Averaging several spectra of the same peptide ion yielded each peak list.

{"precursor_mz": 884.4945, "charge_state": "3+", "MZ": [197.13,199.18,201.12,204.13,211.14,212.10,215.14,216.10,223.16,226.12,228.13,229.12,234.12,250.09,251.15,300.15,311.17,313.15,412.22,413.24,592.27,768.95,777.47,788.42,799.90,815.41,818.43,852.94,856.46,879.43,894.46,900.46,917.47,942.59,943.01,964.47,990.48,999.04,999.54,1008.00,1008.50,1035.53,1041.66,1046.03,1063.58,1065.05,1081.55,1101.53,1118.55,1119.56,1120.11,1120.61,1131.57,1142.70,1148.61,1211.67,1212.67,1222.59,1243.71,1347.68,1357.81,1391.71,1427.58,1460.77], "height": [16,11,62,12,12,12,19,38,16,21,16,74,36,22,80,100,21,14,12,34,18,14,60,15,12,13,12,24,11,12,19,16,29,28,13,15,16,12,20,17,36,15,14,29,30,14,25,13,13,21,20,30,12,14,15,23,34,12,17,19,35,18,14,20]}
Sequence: DLALIEINPLVITKQGDLIC(cam)LDGK
Reliability: 99%
Modifications: carbamidomethylation on C20; Chemical formula: C118H203N29O37S; Theoretical neutral mass: 2650.4615 Da; Bond coverage: 12 of 23; Source protein: Succinate--CoA ligase [ADP-forming] subunit beta (sucC, P0A836); Position in protein: 192-215; Protein's organism: Escherichia coli; Order not shown by the fragments: D1-L2, I7-V11, T13-K14, G16-D17, C20-D22, G23-K24
Peaks accounted for: 204.13 y2 | 592.27 y5 | 818.43 y7 | 990.48 y9 | 1118.55 y10 | 1347.68 y12 | 1460.77 y13 | 999.04 y18 2+ | 1063.58 y19 2+ | 1120.11 y20 2+ | 229.12 b2 | 300.15 b3 | 413.24 b4 | 1101.53 y10-NH3 | 201.12 a2 | 999.54 y18 2+ 13C | 1120.61 y20 2+ 13C

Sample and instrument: Sample organism: Escherichia coli. Ions fragmented via HCD.